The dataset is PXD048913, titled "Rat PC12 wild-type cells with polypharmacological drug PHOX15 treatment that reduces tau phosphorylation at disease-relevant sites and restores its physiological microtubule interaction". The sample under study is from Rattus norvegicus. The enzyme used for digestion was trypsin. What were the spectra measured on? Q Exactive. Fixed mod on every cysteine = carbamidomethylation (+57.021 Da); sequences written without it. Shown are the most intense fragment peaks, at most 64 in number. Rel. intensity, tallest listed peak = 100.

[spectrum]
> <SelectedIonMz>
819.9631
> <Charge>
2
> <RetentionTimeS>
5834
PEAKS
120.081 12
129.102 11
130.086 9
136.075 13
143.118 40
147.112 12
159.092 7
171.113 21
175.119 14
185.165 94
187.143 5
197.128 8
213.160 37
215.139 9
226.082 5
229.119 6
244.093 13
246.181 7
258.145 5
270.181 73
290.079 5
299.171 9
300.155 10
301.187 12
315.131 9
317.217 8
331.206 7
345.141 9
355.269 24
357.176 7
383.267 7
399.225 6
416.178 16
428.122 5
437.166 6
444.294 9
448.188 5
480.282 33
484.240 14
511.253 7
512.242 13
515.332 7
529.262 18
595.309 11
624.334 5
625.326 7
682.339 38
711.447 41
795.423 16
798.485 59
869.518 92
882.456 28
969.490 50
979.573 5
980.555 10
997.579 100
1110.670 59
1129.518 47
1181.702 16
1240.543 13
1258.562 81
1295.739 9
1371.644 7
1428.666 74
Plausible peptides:
1) LTENALQASPVALGVR	high, 99%
PTMs: none; Calculated mass: 1637.9101 Da; Precursor error: +1.0 ppm; Share of listed intensity explained: 38%; Precursor neutral mass: 1637.912 Da
Marked peaks: [(175.12, "y1"), (187.14, "a2"), (197.13, "b2-H2O"), (215.14, "b2"), (299.17, "internal NAL"), (315.13, "internal ENA"), (331.21, "y3"), (345.14, "internal TEN"), (416.18, "internal TENA"), (444.29, "y4"), (511.25, "b5-H2O"), (512.24, "b5-NH3"), (515.33, "y5"), (529.26, "b5"), (624.33, "b6-H2O"), (625.33, "b6-NH3"), (711.45, "y7"), (798.49, "y8"), (869.52, "y9"), (979.57, "y10-H2O"), (980.56, "y10-NH3"), (997.58, "y10"), (1110.67, "y11"), (1181.70, "y12"), (1295.74, "y13")]
Apparently also in the isolation window: VIGIECSSISDYAVK [z=2] - y1 147.11, b2 213.16, y2 246.18, b3 270.18, y3 317.22, b4 383.27, y4 480.28, y5 595.31, y6 682.34, y7 795.42, y8 882.46, y9 969.49, y10 1129.52, y11 1258.56, y12 1371.64, y13 1428.67